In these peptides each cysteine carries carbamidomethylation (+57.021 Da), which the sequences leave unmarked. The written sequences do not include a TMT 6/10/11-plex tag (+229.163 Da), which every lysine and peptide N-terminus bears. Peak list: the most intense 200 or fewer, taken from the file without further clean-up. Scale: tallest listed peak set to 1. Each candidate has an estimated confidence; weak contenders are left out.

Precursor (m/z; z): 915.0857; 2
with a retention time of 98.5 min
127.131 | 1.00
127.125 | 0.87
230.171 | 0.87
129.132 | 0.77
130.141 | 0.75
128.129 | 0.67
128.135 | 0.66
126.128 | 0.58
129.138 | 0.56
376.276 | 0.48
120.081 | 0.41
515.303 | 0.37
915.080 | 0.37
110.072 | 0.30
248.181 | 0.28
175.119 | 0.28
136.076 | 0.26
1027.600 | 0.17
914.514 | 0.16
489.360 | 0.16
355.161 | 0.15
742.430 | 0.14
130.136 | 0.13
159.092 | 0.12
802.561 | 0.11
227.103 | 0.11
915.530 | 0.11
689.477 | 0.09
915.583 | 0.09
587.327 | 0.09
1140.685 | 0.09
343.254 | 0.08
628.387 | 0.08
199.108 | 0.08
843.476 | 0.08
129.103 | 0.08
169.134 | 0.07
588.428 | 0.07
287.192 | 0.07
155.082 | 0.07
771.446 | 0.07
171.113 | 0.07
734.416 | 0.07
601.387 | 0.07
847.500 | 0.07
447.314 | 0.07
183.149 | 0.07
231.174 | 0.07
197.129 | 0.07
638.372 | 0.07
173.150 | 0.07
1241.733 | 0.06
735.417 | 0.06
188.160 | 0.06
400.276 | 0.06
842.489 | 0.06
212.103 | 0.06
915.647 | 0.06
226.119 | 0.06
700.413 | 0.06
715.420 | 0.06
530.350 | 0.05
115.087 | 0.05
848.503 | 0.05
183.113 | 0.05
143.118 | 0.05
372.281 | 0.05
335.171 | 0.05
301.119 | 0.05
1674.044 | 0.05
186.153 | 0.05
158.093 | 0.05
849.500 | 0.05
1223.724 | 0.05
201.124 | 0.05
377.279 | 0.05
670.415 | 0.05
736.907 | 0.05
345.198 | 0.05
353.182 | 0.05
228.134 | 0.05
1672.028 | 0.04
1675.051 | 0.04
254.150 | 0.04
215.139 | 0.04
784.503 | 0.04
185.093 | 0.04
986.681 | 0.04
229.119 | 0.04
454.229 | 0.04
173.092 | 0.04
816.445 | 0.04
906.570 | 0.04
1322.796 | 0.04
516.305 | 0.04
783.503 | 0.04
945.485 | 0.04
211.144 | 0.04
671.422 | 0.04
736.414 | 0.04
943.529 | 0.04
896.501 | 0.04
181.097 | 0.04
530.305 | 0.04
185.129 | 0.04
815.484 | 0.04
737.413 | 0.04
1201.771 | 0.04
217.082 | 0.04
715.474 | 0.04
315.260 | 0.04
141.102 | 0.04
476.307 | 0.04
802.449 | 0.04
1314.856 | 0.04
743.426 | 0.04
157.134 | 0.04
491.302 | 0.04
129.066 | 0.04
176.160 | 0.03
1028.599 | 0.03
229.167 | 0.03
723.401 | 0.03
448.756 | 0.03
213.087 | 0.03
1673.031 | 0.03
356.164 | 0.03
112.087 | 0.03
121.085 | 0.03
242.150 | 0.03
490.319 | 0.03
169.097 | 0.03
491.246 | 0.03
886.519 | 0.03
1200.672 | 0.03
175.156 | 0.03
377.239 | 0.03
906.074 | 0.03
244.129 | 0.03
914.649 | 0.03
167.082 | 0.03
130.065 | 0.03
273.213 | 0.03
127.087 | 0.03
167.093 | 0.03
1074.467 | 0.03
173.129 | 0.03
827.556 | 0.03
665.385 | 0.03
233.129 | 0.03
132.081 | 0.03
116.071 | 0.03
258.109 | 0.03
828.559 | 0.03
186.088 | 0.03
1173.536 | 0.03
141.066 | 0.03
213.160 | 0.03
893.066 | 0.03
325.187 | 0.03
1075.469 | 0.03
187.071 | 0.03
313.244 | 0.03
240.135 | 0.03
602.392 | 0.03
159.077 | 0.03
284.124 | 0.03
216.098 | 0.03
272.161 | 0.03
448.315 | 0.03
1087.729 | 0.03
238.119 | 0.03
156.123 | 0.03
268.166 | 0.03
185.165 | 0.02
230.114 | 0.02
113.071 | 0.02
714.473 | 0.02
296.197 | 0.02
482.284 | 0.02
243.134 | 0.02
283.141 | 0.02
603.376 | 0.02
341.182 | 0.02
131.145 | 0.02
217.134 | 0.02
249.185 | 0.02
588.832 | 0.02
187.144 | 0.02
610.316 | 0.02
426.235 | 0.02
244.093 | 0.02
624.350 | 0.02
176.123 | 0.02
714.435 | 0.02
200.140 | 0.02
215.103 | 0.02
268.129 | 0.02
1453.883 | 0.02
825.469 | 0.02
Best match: GLDLNTAILTVLK
Assignment confidence: confident
PTMs: only the fixed ones | Formula: C78[13C]8H151N17[15N]2O23 | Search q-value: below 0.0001
Assignments: tag reporter at 127.131, tag reporter at 127.125, intact tag at 230.171, tag reporter at 129.132, tag reporter at 130.141, tag reporter at 128.129, tag reporter at 128.135, tag reporter at 126.128, tag reporter at 129.138, y1 at 376.276, b3 at 515.303, p²⁺ at 915.080, b8 at 1027.600, y2 at 489.360, b5 at 742.430, tag reporter at 130.136, y5 at 802.561, y4 at 689.477, p²⁺ M+1 at 915.583, b9 at 1140.685, b4 at 628.387, b6 at 843.476, y3 at 588.428, b1 at 287.192, y9²⁺ at 601.387, intact tag M+1 at 231.174, b10 at 1241.733, b2 at 400.276, a2 at 372.281, b10-H2O at 1223.724, y1 M+1 at 377.279, y7 at 986.681, p-NH3²⁺ at 906.570, b11-H2O at 1322.796, b3 M+1 at 516.305, b7-H2O at 896.501, a6 at 815.484, y9 at 1201.771, y10 at 1314.856, b8 M+1 at 1028.599, p-H2O²⁺ at 906.074, y8 at 1087.729, tag reporter at 131.145, a5 at 714.435, b12 at 1453.883, b6-H2O at 825.469

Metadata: The sample originates from Synechococcus elongatus PCC 7942 = FACHB-805. Recorded for this sample: strain: PCC 7942; method: TMT labelling, nanoLC-MS/MS Q Exactive HF-X, HCD DDA; mixed conditions: uninduced, 2 h induced, 4 h induced degron system (3 replicates each). The protein sample was treated with trypsin for digestion.